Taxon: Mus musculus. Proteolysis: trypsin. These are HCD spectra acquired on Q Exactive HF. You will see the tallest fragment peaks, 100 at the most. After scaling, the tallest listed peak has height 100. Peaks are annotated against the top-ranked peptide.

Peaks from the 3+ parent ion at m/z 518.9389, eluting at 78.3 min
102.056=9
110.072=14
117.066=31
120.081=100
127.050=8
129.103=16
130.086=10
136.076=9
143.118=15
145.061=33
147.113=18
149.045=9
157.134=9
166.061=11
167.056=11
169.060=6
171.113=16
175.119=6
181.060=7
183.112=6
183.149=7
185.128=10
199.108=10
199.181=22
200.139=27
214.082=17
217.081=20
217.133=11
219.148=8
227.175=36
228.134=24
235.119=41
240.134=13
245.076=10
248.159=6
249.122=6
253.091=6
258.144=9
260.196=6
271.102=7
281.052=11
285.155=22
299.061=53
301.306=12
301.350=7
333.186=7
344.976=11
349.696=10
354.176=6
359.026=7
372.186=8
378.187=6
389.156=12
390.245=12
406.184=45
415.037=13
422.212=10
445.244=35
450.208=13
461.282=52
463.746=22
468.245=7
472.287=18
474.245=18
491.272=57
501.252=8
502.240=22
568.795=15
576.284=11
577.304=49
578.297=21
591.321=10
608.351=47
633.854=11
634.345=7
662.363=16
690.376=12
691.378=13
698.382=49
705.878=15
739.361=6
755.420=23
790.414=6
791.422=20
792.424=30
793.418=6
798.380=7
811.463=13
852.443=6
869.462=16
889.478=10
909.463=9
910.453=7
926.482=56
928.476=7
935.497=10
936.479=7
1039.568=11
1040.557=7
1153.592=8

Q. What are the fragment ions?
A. 147.113: y1, 390.245: y3, 461.282: y4, 608.351: y5, 755.420: y6, 869.462: y7, 926.482: y8, 463.746: y8^2, 1039.568: y9, 577.304: y10^2, 633.854: y11^2, 662.363: y12^2, 705.878: y13^2, 145.061: b2, 129.103: y1-H2O, 130.086: y1-NH3, 591.321: y5-NH3, 852.443: y7-NH3, 909.463: y8-NH3, 568.795: y10-NH3^2, 127.050: b2-H2O, 214.082: b3-H2O, 271.102: b4-H2O, 117.066: a2, 240.134: int SGL-H2O, 258.144: int SGL, 285.155: int GLN, 372.186: int SGLN, 120.081: immonium F

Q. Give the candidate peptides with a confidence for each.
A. GSSGLNLGNFFASRK
Confidence: confident, 99%
Other contenders: none in contention

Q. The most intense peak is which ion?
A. m/z 120.081 is assigned as immonium F, that is, the immonium ion of phenylalanine.